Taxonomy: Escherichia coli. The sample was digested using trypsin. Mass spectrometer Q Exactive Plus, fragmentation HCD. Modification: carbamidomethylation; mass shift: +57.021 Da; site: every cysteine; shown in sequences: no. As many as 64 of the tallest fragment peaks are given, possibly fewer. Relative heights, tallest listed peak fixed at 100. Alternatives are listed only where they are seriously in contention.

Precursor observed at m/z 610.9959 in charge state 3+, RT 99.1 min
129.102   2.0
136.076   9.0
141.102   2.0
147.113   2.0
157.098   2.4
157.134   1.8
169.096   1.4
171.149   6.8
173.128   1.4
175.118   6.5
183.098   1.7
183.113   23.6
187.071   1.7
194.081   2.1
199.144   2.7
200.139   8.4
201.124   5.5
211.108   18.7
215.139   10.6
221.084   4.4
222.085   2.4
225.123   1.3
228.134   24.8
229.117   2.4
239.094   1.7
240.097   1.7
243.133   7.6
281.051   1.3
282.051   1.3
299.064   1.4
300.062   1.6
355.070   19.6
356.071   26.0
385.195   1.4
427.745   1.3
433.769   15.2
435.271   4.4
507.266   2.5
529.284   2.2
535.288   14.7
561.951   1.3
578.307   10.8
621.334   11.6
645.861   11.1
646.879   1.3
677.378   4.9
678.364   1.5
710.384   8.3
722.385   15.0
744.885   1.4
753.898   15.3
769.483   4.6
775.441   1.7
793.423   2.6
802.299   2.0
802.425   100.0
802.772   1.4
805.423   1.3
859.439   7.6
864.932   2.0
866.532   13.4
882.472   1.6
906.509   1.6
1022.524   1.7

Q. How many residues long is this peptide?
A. The peptide is 16 residues long.

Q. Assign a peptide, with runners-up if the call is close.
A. LNPSEIRDALTGELFR
P(correct): 99%
Lower-ranked matches: none

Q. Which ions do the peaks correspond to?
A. {"y1": 175.118, "int. DA": 187.071, "a2": 200.139, "b2-NH3": 211.108, "int. LT": 215.139, "int. EI-H2O": 225.123, "b2": 228.134, "int. EI": 243.133, "y3": 435.271, "y14^3": 535.288, "y5": 621.334, "y11^2": 645.861, "y12^2": 710.384, "y6": 722.385, "y13^2": 753.898, "b7-NH3": 793.423, "y14^2": 802.425, "y15^2": 859.439, "y8": 906.509}